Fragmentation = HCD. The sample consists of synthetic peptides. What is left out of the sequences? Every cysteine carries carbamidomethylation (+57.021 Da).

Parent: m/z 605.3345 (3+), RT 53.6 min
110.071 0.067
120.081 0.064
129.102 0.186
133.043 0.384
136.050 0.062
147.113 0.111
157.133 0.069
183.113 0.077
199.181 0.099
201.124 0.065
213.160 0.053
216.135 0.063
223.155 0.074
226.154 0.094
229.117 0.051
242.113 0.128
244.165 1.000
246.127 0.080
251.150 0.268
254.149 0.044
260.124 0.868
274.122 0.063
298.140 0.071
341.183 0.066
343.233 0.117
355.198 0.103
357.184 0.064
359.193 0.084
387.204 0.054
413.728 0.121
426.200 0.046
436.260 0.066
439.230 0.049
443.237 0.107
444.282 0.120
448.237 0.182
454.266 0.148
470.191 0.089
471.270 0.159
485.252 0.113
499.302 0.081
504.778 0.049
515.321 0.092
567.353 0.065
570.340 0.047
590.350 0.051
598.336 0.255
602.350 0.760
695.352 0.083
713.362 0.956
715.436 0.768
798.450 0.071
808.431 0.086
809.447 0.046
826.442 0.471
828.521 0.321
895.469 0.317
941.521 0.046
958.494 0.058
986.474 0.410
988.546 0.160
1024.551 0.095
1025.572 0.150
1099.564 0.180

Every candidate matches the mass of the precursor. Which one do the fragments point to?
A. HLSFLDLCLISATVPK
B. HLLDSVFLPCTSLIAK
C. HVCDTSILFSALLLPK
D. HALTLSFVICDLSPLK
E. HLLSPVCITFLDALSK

A fits best. Tally of matched b and y ions: 18 for A, 2 for B, 2 for C, 2 for D and 2 for E.

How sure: confident
Peak identities: 244.17: y2 | 713.36: b6 | 260.12: internal-SAT | 715.44: y7 | 602.35: y6 | 826.44: b7 | 986.47: b8 | 133.04: imm(C(cam)) | 828.52: y8 | 251.15: b2 | 598.34: b5 | 129.10: y1-H2O | 1099.56: b9 | 988.55: y9 | 242.11: internal-SAT-H2O | 413.73: b7 2+ | 444.28: y4 | 343.23: y3 | 485.25: b4 | 147.11: y1 | 226.15: y2-H2O | 515.32: y5 | 808.43: b7-H2O | 359.19: internal-SATV | 695.35: b6-H2O | 246.13: internal-LC-CO | 183.11: internal-LS-H2O | 223.16: a2 | 798.45: a7 | 110.07: imm(H) | 201.12: internal-LS | 120.08: imm(F) | 357.18: b6 2+ | 274.12: internal-LC | 387.20: internal-LCL | 229.12: internal-LD | 570.34: a5